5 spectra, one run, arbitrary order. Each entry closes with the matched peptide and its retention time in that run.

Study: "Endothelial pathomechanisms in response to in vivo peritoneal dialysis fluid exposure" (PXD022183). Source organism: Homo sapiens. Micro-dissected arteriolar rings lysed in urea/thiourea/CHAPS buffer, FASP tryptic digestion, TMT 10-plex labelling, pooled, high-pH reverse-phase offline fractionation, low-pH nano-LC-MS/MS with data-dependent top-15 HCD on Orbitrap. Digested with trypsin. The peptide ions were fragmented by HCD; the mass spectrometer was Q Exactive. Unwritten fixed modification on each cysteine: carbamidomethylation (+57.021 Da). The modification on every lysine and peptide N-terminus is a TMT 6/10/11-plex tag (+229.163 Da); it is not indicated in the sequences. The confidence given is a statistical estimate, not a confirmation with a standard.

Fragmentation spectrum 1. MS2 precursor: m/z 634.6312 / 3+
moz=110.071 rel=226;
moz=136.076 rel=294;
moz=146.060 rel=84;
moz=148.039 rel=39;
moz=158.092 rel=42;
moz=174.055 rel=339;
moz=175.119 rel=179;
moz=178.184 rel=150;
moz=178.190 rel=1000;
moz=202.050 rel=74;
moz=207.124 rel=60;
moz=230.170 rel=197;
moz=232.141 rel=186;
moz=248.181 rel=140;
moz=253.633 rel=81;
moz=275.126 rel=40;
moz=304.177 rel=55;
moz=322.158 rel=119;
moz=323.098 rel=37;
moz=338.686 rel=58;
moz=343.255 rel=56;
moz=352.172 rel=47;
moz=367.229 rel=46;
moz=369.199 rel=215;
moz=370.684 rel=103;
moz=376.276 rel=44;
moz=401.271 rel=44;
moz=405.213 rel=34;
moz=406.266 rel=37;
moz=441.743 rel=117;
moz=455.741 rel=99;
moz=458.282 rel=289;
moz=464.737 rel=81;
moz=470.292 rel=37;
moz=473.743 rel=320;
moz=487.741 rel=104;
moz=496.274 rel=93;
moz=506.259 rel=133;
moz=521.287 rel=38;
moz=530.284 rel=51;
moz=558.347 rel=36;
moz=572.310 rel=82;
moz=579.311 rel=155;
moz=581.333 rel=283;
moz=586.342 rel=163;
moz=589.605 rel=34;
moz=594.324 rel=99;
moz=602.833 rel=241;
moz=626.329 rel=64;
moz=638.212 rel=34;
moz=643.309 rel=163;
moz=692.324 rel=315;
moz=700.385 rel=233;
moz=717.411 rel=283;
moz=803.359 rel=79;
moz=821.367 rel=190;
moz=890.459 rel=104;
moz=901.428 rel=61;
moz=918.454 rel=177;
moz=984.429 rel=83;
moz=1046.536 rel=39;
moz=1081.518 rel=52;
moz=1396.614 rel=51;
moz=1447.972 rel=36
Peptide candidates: {"IDQNW[Dioxidation]YEGEHHGR": 0.90}
Assignments:
- 175.119: y1+ +R
- 232.141: y2+ +G
- 369.199: y3+ +H
- 506.259: y4+ +H
- 253.633: y4++
- 692.324: y6+ +GE
- 821.367: y7+ +E
- 984.429: y8+ +Y
- 343.255: b1+ +I
- 458.282: b2+ +D
- 586.342: b3+ +Q
- 700.385: b4+ +N
- 918.454: b5+ +W[Dioxidation]
- 1081.518: b6+ +Y
- 1396.614: b9+ +EGE
- 158.092: y1-NH3+
- 352.172: y3-NH3+
- 803.359: y7-H2O+
- 901.428: b5-NH3+
- 558.347: a3+
- 890.459: a5+
- 110.071: imm. H
- 136.076: imm. Y
- 230.170: whole tag
tR = 44.0 min

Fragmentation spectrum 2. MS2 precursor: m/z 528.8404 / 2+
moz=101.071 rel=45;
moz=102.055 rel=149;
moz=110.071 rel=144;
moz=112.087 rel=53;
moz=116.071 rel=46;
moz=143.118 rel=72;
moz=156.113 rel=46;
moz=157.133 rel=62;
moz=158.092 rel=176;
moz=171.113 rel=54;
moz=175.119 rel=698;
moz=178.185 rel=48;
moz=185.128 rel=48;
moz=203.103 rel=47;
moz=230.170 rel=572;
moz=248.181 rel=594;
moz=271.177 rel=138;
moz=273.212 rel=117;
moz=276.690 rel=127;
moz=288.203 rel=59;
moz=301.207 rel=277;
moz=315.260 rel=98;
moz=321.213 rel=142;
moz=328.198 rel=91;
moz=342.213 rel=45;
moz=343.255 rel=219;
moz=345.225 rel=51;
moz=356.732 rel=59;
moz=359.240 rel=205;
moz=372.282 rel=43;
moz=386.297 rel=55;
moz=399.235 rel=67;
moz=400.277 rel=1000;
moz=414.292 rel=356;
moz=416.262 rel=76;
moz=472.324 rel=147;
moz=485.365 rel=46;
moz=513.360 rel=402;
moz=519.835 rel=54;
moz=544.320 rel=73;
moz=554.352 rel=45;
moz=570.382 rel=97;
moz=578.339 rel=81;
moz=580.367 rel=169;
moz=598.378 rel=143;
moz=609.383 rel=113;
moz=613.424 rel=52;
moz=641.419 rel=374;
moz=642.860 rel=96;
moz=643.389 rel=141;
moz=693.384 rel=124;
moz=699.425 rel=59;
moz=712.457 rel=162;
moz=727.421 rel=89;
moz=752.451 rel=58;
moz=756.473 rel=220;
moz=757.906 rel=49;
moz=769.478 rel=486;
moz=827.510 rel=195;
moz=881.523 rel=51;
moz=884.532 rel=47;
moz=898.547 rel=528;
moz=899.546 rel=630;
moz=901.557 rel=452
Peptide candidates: {"ALVQAGIR": 0.99}
Assignments:
- 175.119: y1+ +R
- 288.203: y2+ +I
- 345.225: y3+ +G
- 416.262: y4+ +A
- 544.320: y5+ +Q
- 643.389: y6+ +V
- 756.473: y7+ +L
- 301.207: b1+ +A
- 414.292: b2+ +L
- 513.360: b3+ +V
- 641.419: b4+ +Q
- 712.457: b5+ +A
- 769.478: b6+ +G
- 158.092: y1-NH3+
- 271.177: y2-NH3+
- 328.198: y3-NH3+
- 399.235: y4-NH3+
- 752.451: b6-NH3+
- 273.212: a1+
- 386.297: a2+
- 485.365: a3+
- 613.424: a4+
- 519.835: p-H2O++
- 101.071: imm. Q
- 112.087: imm. R-NH3
- 230.170: whole tag
tR = 58.3 min

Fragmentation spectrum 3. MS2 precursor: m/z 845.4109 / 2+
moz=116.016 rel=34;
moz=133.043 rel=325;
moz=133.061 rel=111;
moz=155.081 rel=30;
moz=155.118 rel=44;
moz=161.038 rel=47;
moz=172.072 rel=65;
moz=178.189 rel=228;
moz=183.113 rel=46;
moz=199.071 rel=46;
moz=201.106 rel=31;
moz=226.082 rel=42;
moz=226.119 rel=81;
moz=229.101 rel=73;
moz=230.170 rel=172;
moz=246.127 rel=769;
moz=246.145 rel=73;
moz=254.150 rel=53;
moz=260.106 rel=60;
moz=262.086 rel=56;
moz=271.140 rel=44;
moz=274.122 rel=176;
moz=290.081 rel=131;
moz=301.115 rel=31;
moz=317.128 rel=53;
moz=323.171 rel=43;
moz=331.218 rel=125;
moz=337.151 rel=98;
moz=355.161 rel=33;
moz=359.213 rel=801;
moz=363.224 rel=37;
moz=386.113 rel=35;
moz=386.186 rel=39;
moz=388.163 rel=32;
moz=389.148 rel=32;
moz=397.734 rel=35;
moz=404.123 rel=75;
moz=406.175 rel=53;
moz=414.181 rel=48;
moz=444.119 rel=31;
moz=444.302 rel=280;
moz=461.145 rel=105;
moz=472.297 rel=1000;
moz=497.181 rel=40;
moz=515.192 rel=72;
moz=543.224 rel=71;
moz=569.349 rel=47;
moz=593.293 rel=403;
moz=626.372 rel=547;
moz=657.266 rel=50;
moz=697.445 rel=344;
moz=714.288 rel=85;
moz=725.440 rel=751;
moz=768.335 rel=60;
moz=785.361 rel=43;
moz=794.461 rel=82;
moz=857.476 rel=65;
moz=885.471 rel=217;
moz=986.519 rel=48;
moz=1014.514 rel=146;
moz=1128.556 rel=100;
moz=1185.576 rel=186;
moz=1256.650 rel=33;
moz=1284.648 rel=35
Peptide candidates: {"EIPGVCENGVCIN": 0.99}
Assignments:
- 133.061: y1+ +N
- 246.145: y2+ +I
- 406.175: y3+ +C
- 359.213: b1+ +E
- 472.297: b2+ +I
- 569.349: b3+ +P
- 626.372: b4+ +G
- 725.440: b5+ +V
- 885.471: b6+ +C
- 1014.514: b7+ +E
- 1128.556: b8+ +N
- 1185.576: b9+ +G
- 1284.648: b10+ +V
- 388.163: y3-H2O+
- 389.148: y3-NH3+
- 331.218: a1+
- 444.302: a2+
- 697.445: a5+
- 857.476: a6+
- 986.519: a7+
- 1256.650: a10+
- 155.081: internal PG
- 172.072: internal NG
- 246.127: internal CI-CO
- 254.150: internal PGV
- 260.106: internal VC
- 262.086: internal CE-CO
- 271.140: internal NGV
- 274.122: internal CI
- 290.081: internal CE
- 301.115: internal ENG
- 317.128: internal GVC
- 386.113: internal CEN-H2O
- 404.123: internal CEN
- 414.181: internal PGVC
- 461.145: internal CENG
- 543.224: internal PGVCE
- 657.266: internal PGVCEN
- 133.043: imm. C(cam)
- 230.170: whole tag
tR = 78.0 min

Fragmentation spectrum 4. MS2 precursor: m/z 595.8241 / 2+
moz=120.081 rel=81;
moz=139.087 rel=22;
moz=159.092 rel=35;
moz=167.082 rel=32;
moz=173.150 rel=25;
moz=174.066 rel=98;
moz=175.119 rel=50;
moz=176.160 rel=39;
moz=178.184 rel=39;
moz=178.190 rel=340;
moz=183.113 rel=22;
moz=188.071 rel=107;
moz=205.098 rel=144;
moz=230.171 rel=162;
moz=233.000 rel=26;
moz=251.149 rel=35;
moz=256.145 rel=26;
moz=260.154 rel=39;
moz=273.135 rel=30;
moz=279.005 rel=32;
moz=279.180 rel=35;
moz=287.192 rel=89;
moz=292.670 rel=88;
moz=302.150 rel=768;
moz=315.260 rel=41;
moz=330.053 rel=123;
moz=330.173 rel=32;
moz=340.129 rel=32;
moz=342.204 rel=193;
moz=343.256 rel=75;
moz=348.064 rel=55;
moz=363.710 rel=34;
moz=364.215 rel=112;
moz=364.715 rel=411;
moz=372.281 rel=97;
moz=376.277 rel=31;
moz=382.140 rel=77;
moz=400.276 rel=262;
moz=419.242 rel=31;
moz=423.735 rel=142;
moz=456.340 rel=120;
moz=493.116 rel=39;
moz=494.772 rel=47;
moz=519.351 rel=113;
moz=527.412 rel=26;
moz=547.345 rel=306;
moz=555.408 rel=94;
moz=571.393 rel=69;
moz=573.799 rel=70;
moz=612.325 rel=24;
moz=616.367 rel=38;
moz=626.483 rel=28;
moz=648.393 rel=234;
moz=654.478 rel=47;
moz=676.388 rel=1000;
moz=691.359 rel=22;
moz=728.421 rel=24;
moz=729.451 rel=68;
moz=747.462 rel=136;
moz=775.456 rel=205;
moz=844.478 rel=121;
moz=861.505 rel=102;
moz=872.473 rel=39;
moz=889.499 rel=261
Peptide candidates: {"GLFEVNPW": 0.99}
Assignments:
- 205.098: y1+ +W
- 302.150: y2+ +P
- 287.192: b1+ +G
- 400.276: b2+ +L
- 547.345: b3+ +F
- 676.388: b4+ +E
- 775.456: b5+ +V
- 889.499: b6+ +N
- 872.473: b6-NH3+
- 372.281: a2+
- 519.351: a3+
- 648.393: a4+
- 747.462: a5+
- 861.505: a6+
- 120.081: imm. F
- 159.092: imm. W
- 230.171: whole tag
tR = 99.9 min

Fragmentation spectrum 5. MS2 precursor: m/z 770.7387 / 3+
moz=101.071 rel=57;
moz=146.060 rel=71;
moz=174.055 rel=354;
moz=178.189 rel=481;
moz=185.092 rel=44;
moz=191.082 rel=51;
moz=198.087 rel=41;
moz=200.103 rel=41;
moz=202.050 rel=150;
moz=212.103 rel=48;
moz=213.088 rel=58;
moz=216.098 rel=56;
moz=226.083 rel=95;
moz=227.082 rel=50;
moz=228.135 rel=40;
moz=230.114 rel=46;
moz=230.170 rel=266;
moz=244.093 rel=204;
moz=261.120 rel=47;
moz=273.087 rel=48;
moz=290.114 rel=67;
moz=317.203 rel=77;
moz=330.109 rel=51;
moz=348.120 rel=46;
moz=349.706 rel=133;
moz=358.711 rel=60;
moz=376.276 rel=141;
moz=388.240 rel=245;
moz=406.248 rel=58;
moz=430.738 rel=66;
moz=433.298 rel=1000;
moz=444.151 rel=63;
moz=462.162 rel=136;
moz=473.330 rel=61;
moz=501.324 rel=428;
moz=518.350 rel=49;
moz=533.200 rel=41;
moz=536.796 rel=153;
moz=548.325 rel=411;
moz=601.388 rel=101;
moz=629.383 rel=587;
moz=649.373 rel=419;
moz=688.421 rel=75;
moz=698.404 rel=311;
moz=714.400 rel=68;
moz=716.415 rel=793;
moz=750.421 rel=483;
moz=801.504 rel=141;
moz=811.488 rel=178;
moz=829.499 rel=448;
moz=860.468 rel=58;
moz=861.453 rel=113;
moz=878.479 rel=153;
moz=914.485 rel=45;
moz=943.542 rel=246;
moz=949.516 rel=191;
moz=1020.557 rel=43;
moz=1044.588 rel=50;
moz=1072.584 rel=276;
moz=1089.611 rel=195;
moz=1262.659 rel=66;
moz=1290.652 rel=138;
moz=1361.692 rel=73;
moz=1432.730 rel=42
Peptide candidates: {"SALQSINEW[Dioxidation]AAQTTDGK": 0.90}
Assignments:
- 376.276: y1+ +K
- 433.298: y2+ +G
- 548.325: y3+ +D
- 649.373: y4+ +T
- 750.421: y5+ +T
- 878.479: y6+ +Q
- 949.516: y7+ +A
- 1020.557: y8+ +A
- 317.203: b1+ +S
- 388.240: b2+ +A
- 501.324: b3+ +L
- 629.383: b4+ +Q
- 716.415: b5+ +S
- 829.499: b6+ +I
- 943.542: b7+ +N
- 1072.584: b8+ +E
- 1290.652: b9+ +W[Dioxidation]
- 1361.692: b10+ +A
- 1432.730: b11+ +A
- 860.468: y6-H2O+
- 861.453: y6-NH3+
- 430.738: y6-H2O++
- 698.404: b5-H2O+
- 811.488: b6-H2O+
- 473.330: a3+
- 601.388: a4+
- 688.421: a5+
- 801.504: a6+
- 1044.588: a8+
- 1262.659: a9+
- 198.087: internal QS-H2O
- 200.103: internal AQ
- 212.103: internal QT-H2O
- 216.098: internal QS
- 226.083: internal NE-H2O
- 228.135: internal IN
- 230.114: internal QT
- 244.093: internal NE
- 290.114: internal W[Dioxidation]A
- 330.109: internal EW[Dioxidation]-H2O
- 348.120: internal EW[Dioxidation]
- 444.151: internal NEW[Dioxidation]-H2O
- 462.162: internal NEW[Dioxidation]
- 533.200: internal NEW[Dioxidation]A
- 101.071: imm. Q
- 230.170: whole tag
tR = 88.5 min